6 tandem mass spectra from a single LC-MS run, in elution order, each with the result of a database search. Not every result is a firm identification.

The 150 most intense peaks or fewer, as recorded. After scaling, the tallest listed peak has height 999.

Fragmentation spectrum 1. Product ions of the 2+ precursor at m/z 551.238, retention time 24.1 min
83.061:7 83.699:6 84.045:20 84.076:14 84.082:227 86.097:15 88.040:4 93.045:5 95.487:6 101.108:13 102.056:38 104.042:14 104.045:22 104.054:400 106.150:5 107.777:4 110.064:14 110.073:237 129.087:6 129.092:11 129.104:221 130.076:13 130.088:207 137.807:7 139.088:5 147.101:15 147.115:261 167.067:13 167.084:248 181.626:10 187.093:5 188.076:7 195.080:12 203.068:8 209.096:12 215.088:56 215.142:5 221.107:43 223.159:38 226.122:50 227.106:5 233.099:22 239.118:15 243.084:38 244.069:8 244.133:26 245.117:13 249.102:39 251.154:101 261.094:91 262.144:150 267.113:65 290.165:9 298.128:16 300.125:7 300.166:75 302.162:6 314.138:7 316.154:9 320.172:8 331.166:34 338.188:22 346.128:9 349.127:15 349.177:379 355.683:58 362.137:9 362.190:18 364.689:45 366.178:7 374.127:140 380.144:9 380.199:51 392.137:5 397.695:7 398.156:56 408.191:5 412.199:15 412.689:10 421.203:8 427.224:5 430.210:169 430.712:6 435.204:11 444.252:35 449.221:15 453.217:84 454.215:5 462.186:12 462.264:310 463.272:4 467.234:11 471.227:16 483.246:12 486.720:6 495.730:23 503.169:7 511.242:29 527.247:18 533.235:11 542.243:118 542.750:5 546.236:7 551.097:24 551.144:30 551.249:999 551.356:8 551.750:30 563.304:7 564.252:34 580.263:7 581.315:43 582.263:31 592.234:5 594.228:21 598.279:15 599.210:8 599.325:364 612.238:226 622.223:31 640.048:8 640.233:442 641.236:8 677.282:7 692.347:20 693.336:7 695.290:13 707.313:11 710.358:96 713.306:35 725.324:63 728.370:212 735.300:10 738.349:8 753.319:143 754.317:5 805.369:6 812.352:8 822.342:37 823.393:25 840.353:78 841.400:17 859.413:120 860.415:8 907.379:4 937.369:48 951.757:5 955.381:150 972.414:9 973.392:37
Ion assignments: no ion series assigned
Top candidate: none found

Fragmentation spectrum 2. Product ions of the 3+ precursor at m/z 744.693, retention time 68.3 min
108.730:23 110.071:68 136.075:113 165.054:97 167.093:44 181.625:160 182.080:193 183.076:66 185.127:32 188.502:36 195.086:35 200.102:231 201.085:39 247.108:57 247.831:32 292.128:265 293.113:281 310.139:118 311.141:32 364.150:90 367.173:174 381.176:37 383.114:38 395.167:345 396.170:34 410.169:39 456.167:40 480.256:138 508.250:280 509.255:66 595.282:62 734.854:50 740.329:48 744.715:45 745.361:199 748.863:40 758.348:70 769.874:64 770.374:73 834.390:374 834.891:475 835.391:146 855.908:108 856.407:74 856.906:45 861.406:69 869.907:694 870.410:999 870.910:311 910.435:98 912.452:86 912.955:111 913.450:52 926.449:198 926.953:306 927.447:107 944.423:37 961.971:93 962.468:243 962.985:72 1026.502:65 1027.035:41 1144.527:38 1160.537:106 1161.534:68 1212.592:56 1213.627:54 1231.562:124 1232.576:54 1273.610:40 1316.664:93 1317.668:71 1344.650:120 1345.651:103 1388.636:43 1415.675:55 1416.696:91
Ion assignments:
182.080	y1
310.139	y2
381.176	y3
201.085	b2
395.167	b4
508.250	b5
595.282	b6
758.348	b7
834.390	b17++
869.907	b18++
926.449	b19++
961.971	b20++
292.128	y2-H2O
293.113	y2-NH3
364.150	y3-NH3
183.076	b2-H2O
740.329	b7-H2O
367.173	a4
480.256	a5
167.093	internal-GH-CO
185.127	internal-AL
195.086	internal-GH
200.102	internal-AQ
110.071	imm(H)
136.075	imm(Y)
311.141	y2 iso1
396.170	b4 iso1
509.255	b5 iso1
834.891	b17++ iso1
835.391	b17++ iso2
870.410	b18++ iso1
870.910	b18++ iso2
926.953	b19++ iso1
927.447	b19++ iso2
Top candidate: AEGHISYGGALRPGEGDAIAQY [high]

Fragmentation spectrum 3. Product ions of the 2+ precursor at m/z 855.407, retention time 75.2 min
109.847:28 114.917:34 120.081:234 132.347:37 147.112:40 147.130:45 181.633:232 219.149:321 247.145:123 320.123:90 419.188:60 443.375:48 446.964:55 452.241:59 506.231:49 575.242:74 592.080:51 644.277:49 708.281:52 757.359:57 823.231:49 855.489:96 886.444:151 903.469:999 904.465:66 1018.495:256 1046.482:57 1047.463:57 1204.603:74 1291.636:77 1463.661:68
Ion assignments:
147.112	y1
903.469	y8
452.241	y8++
1018.495	y9
1204.603	y11
1291.636	y12
1463.661	y14
247.145	b2
419.188	b4
506.231	b5
886.444	y8-NH3
575.242	b6-H2O
219.149	a2
320.123	internal-FGD
644.277	internal-PGNNNF
120.081	imm(F)
904.465	y8 iso1
Top candidate: VFGDSSVDPGNNNFIK [fairly high]

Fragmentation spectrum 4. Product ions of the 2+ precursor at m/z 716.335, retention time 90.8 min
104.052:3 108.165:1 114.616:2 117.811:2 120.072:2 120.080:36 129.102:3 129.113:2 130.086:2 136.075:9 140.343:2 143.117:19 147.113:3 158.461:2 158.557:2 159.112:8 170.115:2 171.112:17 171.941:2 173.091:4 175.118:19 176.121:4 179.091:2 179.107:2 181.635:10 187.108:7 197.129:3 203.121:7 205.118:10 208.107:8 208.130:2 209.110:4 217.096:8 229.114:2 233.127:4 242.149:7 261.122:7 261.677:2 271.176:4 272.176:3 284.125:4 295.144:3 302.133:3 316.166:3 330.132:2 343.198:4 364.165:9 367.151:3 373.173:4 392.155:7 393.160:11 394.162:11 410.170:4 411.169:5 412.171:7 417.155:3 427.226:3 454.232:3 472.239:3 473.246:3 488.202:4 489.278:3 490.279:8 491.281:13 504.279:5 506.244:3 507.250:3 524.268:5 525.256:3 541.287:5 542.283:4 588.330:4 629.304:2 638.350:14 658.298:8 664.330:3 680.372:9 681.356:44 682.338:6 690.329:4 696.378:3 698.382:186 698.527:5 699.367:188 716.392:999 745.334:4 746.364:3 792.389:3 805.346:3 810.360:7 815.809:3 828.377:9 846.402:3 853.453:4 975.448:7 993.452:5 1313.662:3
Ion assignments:
205.118	y2
171.112	b2
242.149	b3
343.198	b4
472.239	b5
658.298	b7
745.334	b8
993.452	b10
187.108	y2-H2O
454.232	b5-H2O
828.377	b9-H2O
975.448	b10-H2O
143.117	a2
120.080	imm(F)
Top candidate: AVATEADSTFFSVS [fairly high]

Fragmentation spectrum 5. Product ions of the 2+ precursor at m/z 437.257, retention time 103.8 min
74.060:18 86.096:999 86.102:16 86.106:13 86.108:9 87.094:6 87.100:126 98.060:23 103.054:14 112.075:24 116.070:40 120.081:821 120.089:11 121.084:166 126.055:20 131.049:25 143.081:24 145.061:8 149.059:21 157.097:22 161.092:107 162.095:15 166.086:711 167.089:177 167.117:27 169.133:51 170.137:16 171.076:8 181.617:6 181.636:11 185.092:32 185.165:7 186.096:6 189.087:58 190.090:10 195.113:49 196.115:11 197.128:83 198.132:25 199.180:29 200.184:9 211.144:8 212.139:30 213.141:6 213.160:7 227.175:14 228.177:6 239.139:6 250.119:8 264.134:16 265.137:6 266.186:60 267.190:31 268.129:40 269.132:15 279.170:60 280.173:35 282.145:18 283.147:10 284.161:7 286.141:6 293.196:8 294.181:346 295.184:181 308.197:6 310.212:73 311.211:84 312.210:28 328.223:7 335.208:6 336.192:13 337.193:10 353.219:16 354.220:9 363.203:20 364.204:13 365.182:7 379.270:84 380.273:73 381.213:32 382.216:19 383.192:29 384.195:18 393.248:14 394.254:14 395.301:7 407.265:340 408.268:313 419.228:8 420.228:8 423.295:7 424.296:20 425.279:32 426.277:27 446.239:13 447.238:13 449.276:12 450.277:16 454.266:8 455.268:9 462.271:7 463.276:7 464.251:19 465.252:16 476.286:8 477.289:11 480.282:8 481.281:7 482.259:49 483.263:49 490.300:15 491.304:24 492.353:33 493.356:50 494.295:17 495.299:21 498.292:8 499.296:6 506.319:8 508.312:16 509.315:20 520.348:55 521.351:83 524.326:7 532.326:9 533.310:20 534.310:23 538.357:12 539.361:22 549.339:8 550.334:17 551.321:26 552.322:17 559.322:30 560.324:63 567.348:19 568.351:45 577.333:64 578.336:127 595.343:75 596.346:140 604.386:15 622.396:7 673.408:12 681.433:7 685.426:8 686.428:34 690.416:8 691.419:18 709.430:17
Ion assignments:
166.086	y1
279.170	y2
685.426	y6
189.087	b2
286.141	b3
383.192	b4
482.259	b5
595.343	b6
171.076	b2-H2O
268.129	b3-H2O
365.182	b4-H2O
464.251	b5-H2O
577.333	b6-H2O
690.416	b7-H2O
74.060	a1
161.092	a2
454.266	a5
567.348	a6
157.097	internal-SP-CO
167.117	internal-PP-CO
169.133	internal-PV-CO
185.092	internal-SP
185.165	internal-VL-CO
195.113	internal-PP
197.128	internal-PV
199.180	internal-LI-CO
213.160	internal-VL
227.175	internal-LI
264.134	internal-SPP-H2O
282.145	internal-SPP
294.181	internal-PPV
310.212	internal-PVL
381.213	internal-SPPV
407.265	internal-PPVL
423.295	internal-PVLI
520.348	internal-PPVLI
86.096	imm(L/I)
120.081	imm(F)
121.084	imm(F) iso1
162.095	a2 iso1
167.089	y1 iso1
170.137	internal-PV-CO iso1
186.096	internal-SP iso1
190.090	b2 iso1
196.115	internal-PP iso1
198.132	internal-PV iso1
200.184	internal-LI-CO iso1
265.137	internal-SPP-H2O iso1
269.132	b3-H2O iso1
Top candidate: TSPPVLIF [high]

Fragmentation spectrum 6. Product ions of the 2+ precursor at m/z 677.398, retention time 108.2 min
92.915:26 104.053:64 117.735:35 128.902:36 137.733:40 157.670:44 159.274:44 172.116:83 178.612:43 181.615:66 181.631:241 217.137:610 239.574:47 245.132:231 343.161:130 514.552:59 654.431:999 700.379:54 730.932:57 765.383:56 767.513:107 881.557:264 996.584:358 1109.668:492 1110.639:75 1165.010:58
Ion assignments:
654.431	y6
767.513	y7
881.557	y8
996.584	y9
1109.668	y10
245.132	b2
217.137	a2
343.161	internal-LDN
104.053	imm(M)
Top candidate: MILDNLPVAVLR [fairly high]

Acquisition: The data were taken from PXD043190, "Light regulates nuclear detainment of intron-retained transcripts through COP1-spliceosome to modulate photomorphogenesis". The sample comes from Arabidopsis thaliana. Sample details: genotype: DCS2 overexpression (YFP tag); treatment: immunoprecipitation bait DCS2 (YFP tag). Enzyme used for proteolysis: trypsin. The mass spectrometer used was Orbitrap Fusion, with HCD as the fragmentation method.